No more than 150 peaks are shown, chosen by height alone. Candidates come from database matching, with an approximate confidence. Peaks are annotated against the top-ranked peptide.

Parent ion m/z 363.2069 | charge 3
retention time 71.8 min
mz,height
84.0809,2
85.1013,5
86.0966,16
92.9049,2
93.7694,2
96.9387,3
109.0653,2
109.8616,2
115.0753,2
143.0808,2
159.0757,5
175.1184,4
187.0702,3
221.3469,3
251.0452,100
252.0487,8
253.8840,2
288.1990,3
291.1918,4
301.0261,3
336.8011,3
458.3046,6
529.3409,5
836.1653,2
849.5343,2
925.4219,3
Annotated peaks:
175.12	y1+
288.20	y2+
458.30	y4+
529.34	y5+
187.07	b2+
159.08	a2+
86.10	Imm-L/I
Best candidate: DALSTAAGILR (0.99)
Theoretical neutral mass: 1086.6033 Da
Share of listed intensity explained: 22%
From protein: DNA-directed RNA polymerase subunit alpha (rpoA, A0A0K2G9L2)
Species: Nitrospira moscoviensis
Neutral mass: 1086.599 Da
Stretches of unproven order: D1-A2, L3-A6, G8-I9

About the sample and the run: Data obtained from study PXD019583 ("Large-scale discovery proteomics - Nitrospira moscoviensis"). The sample originates from Nitrospira moscoviensis. Sample conditions: run type: fraction series; strain: M-1; genome: NZ_CP011801.1; material: cells; medium: NOB mineral salts medium with nitrite; setting: membrane bioreactor, steady state; extract: soluble protein fraction, high pH reversed-phase fractionated; fraction: high pH fraction 5. Proteolysis: trypsin. Source instrument: Q Exactive.